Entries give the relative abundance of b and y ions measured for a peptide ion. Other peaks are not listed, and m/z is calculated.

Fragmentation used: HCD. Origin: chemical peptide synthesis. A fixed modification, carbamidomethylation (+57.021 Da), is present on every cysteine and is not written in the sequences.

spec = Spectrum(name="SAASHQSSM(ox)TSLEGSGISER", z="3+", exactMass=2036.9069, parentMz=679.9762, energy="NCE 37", ms2=[(159.076, 21, "b2"), (175.119, 24, "y1"), (230.114, 4, "b3"), (304.162, 4, "y2"), (317.146, 2, "b4"), (378.667, 2, "b8++"), (391.194, 21, "y3"), (452.185, 3, "b9++"), (454.204, 9, "b5"), (502.709, 2, "b10++"), (504.278, 6, "y4"), (561.299, 28, "y5"), (582.263, 17, "b6"), (648.331, 23, "y6"), (669.295, 11, "b7"), (705.353, 100, "y7"), (739.315, 6, "b15++"), (756.327, 13, "b8"), (834.395, 82, "y8"), (903.362, 10, "b9"), (947.479, 33, "y9"), (1004.410, 2, "b10"), (1034.511, 13, "y10"), (1091.442, 4, "b11"), (1135.559, 6, "y11"), (1204.526, 2, "b12")])

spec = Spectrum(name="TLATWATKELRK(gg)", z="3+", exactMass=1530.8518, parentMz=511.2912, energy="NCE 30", ms2=[(215.139, 13, "b2"), (261.156, 1, "y1"), (286.176, 1, "b3"), (417.257, 1, "y2"), (444.767, 2, "y6++"), (480.285, 4, "y7++"), (530.341, 3, "y3"), (573.325, 12, "y8++"), (623.849, 15, "y9++"), (659.367, 100, "y10++"), (715.909, 10, "y11++"), (787.478, 5, "y5"), (888.526, 7, "y6"), (959.563, 5, "y7"), (1145.643, 1, "y8")])

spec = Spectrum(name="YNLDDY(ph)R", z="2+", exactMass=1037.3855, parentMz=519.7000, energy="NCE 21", ms2=[(175.119, 2, "y1"), (278.114, 88, "b2"), (381.147, 7, "y5++"), (391.198, 14, "b3"), (418.149, 27, "y2"), (438.168, 9, "y6++"), (506.225, 4, "b4"), (533.176, 23, "y3"), (621.251, 8, "b5"), (648.203, 64, "y4"), (761.287, 100, "y5"), (875.329, 24, "y6")])

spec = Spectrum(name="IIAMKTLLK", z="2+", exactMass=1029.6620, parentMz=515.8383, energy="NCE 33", ms2=[(147.113, 60, "y1"), (227.175, 26, "b2"), (260.197, 26, "y2"), (298.213, 9, "b3"), (373.281, 8, "y3"), (402.754, 14, "y7++"), (429.253, 4, "b4"), (474.329, 14, "y4"), (602.424, 13, "y5"), (658.396, 18, "b6"), (733.464, 16, "y6"), (771.480, 5, "b7"), (804.501, 100, "y7"), (917.585, 21, "y8")])

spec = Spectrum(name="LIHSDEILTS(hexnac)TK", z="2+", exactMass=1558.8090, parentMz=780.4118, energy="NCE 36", ms2=[(147.113, 29, "y1"), (227.175, 10, "b2"), (248.160, 25, "y2"), (348.172, 4, "b6++"), (364.234, 69, "b3"), (451.266, 10, "b4"), (566.293, 100, "b5"), (667.328, 15, "y10++"), (695.336, 81, "b6"), (808.420, 59, "b7"), (921.504, 29, "b8"), (994.530, 36, "y7"), (1022.552, 11, "b9")])

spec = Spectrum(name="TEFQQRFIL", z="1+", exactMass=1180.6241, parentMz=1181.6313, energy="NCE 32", ms2=[(231.098, 25, "b2"), (245.186, 6, "y2"), (378.166, 20, "b3"), (506.225, 21, "b4"), (548.355, 16, "y4"), (634.283, 9, "b5"), (676.414, 16, "y5"), (790.384, 77, "b6"), (937.453, 26, "b7"), (951.541, 100, "y7"), (1050.537, 37, "b8"), (1080.584, 11, "y8")])

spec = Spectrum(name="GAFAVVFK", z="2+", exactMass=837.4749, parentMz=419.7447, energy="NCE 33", ms2=[(129.066, 21, "b2"), (147.113, 33, "y1"), (276.134, 16, "b3"), (294.181, 100, "y2"), (347.171, 6, "b4"), (355.715, 3, "y6++"), (393.250, 45, "y3"), (446.240, 1, "b5"), (492.318, 51, "y4"), (563.355, 77, "y5"), (710.424, 35, "y6")])

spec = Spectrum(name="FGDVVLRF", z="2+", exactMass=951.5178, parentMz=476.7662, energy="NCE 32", ms2=[(166.086, 6, "y1"), (205.097, 25, "b2"), (320.124, 48, "b3"), (322.187, 8, "y2"), (419.193, 3, "b4"), (435.271, 29, "y3"), (534.340, 64, "y4"), (633.408, 47, "y5"), (748.435, 53, "y6"), (787.446, 3, "b7"), (805.457, 100, "y7")])

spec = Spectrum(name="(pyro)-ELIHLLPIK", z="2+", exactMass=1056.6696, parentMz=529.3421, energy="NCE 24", ms2=[(147.113, 70, "y1"), (260.197, 7, "y2"), (351.221, 5, "b6++"), (357.250, 88, "y3"), (360.742, 89, "y6++"), (399.747, 11, "b7++"), (417.284, 21, "y7++"), (470.334, 51, "y4"), (475.266, 56, "b4"), (583.418, 46, "y5"), (588.350, 55, "b5"), (701.434, 100, "b6"), (720.477, 23, "y6"), (798.487, 8, "b7"), (911.571, 59, "b8")])

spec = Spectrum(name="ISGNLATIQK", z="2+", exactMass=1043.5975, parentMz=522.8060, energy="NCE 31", ms2=[(147.113, 12, "y1"), (201.123, 32, "b2"), (258.145, 14, "b3"), (275.171, 15, "y2"), (372.188, 13, "b4"), (388.255, 13, "y3"), (485.272, 5, "b5"), (489.303, 24, "y4"), (560.340, 41, "y5"), (657.357, 2, "b7"), (673.424, 17, "y6"), (787.467, 8, "y7"), (844.489, 65, "y8"), (931.521, 100, "y9")])

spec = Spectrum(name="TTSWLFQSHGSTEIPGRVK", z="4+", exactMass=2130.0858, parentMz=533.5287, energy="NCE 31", ms2=[(147.113, 4, "y1"), (203.103, 16, "b2"), (278.682, 38, "y5++"), (335.224, 3, "y6++"), (459.304, 8, "y4"), (514.939, 2, "y14+++"), (552.634, 3, "y15+++"), (556.357, 100, "y5"), (589.298, 2, "b5"), (590.825, 5, "y11++"), (634.341, 10, "y12++"), (669.441, 5, "y6"), (698.371, 7, "y13++"), (771.905, 25, "y14++"), (798.483, 2, "y7"), (828.447, 26, "y15++"), (899.531, 2, "y8"), (921.487, 2, "y16++"), (986.563, 1, "y9"), (1043.584, 6, "y10")])

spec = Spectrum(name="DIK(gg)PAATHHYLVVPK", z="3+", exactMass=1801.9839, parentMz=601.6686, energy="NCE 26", ms2=[(147.113, 2, "y1"), (229.118, 4, "b2"), (244.166, 23, "y2"), (343.234, 3, "y3"), (428.258, 3, "y7++"), (471.256, 26, "b3"), (496.787, 1, "y8++"), (547.311, 1, "y9++"), (582.830, 2, "y10++"), (618.348, 3, "y11++"), (666.875, 100, "y12++"), (681.352, 2, "b11++"), (718.450, 2, "y6"), (730.886, 5, "b12++"), (780.420, 7, "b13++"), (787.944, 27, "y13++"), (855.509, 2, "y7"), (992.568, 1, "y8"), (1332.742, 1, "y12")])

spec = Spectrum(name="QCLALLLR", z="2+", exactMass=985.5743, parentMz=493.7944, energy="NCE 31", ms2=[(175.119, 25, "y1"), (288.203, 19, "y2"), (289.096, 13, "b2"), (401.287, 48, "y3"), (402.181, 4, "b3"), (473.218, 1, "b4"), (514.371, 64, "y4"), (585.408, 100, "y5"), (586.302, 1, "b5"), (698.492, 79, "y6"), (858.523, 13, "y7")])

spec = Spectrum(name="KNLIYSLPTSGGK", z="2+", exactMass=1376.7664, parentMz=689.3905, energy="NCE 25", ms2=[(147.113, 2, "y1"), (204.134, 2, "y2"), (243.145, 12, "b2"), (261.156, 5, "y3"), (348.188, 5, "y4"), (356.229, 18, "b3"), (469.313, 33, "b4"), (546.288, 46, "y6"), (632.377, 17, "b5"), (659.372, 10, "y7"), (719.409, 5, "b6"), (746.404, 37, "y8"), (832.493, 19, "b7"), (909.468, 100, "y9"), (1022.552, 37, "y10"), (1030.593, 1, "b9"), (1117.625, 3, "b10"), (1135.636, 27, "y11"), (1231.668, 3, "b12"), (1249.679, 48, "y12")])